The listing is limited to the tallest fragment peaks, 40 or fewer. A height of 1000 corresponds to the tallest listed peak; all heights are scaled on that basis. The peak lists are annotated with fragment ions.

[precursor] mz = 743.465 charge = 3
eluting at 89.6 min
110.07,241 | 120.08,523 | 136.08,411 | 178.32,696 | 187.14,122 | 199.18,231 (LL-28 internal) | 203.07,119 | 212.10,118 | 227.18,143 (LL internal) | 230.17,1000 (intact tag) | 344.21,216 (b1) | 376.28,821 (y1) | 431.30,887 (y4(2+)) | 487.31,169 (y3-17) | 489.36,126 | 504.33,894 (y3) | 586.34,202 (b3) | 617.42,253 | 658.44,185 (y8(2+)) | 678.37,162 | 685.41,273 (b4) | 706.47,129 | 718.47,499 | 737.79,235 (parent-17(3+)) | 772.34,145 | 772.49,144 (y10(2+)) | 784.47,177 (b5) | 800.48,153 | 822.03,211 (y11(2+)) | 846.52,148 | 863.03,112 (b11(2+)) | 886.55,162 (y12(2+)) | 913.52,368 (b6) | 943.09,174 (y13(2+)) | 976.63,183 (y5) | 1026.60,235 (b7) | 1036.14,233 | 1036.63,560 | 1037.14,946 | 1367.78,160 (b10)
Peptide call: [TMT6plex]-NIEVVELLLDK[TMT6plex]GAK[TMT6plex] (very strong, 99%)
Modifications: a TMT 6/10/11-plex tag on the N-terminus, a TMT 6/10/11-plex tag on K11 and a TMT 6/10/11-plex tag on K14 | Molecular formula: C93[13C]12H181N20[15N]3O28 | Calculated mass: 2227.3760 Da | Intensity explained: 56% | Bond coverage: 11 of 13 | Measured neutral mass: 2227.373 Da | Order not fixed by the main ion series: G12-A13

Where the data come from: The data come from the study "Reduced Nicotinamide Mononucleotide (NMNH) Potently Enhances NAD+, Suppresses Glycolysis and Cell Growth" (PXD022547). organism=Homo sapiens. Sample details: material: cultured cells. The digesting enzyme was trypsin. Spectra from Orbitrap Fusion Lumos, fragmentation method HCD.